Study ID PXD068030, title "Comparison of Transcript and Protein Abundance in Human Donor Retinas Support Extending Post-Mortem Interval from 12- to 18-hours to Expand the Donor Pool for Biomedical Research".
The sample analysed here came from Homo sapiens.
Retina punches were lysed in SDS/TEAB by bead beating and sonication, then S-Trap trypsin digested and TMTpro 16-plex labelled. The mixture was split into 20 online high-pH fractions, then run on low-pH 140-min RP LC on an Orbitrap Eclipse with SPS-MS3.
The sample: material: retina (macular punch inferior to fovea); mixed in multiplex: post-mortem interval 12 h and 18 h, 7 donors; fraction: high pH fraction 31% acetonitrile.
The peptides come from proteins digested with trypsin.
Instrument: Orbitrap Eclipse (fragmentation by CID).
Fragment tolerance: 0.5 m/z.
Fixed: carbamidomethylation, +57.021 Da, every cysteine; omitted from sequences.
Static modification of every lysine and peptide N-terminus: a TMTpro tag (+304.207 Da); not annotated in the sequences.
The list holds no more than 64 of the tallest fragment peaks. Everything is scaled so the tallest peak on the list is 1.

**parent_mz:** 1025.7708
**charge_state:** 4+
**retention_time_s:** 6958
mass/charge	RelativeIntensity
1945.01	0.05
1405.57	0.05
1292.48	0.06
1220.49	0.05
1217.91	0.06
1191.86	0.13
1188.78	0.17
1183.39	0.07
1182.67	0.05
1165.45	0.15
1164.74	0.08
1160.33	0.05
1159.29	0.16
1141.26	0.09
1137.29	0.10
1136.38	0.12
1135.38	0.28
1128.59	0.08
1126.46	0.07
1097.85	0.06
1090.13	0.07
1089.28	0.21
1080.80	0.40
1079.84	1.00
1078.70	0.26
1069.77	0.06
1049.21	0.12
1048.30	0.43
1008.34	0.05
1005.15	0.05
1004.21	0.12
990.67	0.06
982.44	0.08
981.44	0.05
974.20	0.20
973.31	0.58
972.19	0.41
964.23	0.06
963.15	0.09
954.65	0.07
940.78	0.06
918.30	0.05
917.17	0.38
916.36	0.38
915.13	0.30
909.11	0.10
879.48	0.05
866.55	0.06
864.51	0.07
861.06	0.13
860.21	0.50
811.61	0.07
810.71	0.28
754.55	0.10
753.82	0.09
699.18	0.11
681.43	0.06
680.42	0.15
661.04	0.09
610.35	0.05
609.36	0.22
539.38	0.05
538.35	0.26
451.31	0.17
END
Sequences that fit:
- FALNNPEMVEGLVLINVNPCAEGWM(ox)DWAASK, 0.90
Mods: oxidation on M25 | Molecular formula: C171[13C]14H285N41[15N]4O53S3 | Theoretical neutral mass: 4099.0503 Da | Error: +0.9 ppm | Intensity explained: 55% | Bonds covered: 15 of 30 | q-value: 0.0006 | Protein's organism: Homo sapiens
Fragment ions:
451.31	y1
538.35	y2
539.38	y2 M+1
609.36	y3
610.35	y3 M+1
661.04	b9(2+)
680.42	y4
681.43	y4 M+1
753.82	b11(2+)
810.71	b12(2+)
860.21	b13(2+)
864.51	b5
915.13	y13(2+)
916.36	b14(2+)
972.19	y14(2+)
973.31	b15(2+)
981.44	y6
1078.70	y16(2+)
1079.84	b17(2+)
1128.59	y7
1135.38	y17(2+)
1182.67	y18-18(2+)
1191.86	y18(2+)
1945.01	b15